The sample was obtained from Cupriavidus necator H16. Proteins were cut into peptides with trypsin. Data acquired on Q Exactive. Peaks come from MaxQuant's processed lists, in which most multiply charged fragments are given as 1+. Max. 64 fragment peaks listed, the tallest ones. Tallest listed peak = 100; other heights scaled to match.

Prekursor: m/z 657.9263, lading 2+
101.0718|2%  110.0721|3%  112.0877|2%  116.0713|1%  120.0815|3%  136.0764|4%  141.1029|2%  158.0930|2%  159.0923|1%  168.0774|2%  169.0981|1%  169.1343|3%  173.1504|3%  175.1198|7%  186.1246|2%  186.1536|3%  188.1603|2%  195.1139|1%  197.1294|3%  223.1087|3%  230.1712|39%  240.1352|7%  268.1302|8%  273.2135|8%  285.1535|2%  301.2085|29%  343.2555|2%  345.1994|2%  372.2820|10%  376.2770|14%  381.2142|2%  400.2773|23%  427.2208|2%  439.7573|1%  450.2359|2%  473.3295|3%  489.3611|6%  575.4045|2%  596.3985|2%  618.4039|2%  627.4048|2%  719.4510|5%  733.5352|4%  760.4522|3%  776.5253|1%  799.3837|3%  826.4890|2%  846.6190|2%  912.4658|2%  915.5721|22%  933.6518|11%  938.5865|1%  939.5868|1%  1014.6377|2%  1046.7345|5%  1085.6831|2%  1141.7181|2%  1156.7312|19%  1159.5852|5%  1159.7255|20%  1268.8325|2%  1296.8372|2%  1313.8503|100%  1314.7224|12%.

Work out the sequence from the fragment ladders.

For precursor m/z 657.9263 and charge 2+: neutral mass 1313.838 Da.

Starting from water plus a proton (19.018), the y series reads from the C-terminus:
y1 376.2770: +357.2592 = K(+229.16)
y2 489.3611: +113.0841 = L/I
y3 618.4039: +129.0428 = E
y4 719.4510: +101.0471 = T
y6 915.5721: +196.1211 = a gap that may be P + V (this step gives no order)
y7 1014.6377: +99.0656 = V
Beyond the last y ion, up to the whole peptide (MH+): 300.21 = A with the terminal +229.16

b series, read from the N-terminus, starting from a proton (1.007):
b1 301.2085: +300.2012 = A with the terminal +229.16
b2 400.2773: +99.0688 = V
b4 596.3985: +196.1212 = a gap that may be P + V (this step gives no order)
b6 826.4890: +230.0905 = a gap that may be E + T, or M + V (this step gives no order)
The whole peptide (MH+ - H2O) lies 470.35 above the last b ion, matching a gap that may be K(+229.16) + L/I (this step gives no order)

Partial sequence: [+229.1629]-AV[196.1212]TELK[+229.1629]. I and L are not distinguished.

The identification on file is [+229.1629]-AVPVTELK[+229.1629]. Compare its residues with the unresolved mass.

Gap 196.1212 -> PV (196.121)
Whole peptide: calculated 1313.832 Da, measured 1313.838.

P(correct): 0.99
Annotated peaks: tag ion (230.17); a1 (273.21); b1 (301.21); a2 (372.28); y1 (376.28); b2 (400.28); internal-PVTE (427.22); y2 (489.36); b4 (596.40); y3 (618.40); y4 (719.45); b6 (826.49); y6 (915.57); y7 (1014.64)